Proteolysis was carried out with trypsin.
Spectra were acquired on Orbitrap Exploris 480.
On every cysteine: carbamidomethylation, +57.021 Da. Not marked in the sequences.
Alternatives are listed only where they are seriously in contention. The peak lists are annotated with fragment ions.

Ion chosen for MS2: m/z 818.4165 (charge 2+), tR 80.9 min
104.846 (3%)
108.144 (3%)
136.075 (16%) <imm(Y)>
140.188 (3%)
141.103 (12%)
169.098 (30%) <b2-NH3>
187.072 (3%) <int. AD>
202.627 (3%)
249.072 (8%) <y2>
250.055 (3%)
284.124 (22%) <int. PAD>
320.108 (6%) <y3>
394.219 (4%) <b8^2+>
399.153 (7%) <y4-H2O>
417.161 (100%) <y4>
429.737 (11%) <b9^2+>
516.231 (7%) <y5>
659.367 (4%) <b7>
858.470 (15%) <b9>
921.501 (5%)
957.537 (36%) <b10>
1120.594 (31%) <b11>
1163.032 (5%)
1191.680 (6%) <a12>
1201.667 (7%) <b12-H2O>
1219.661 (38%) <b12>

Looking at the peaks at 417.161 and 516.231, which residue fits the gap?
The residue mass of valine (V) is 99.068, which matches the gap of 99.070.

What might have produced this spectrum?
KGSVTSVQAVYVPADD 99%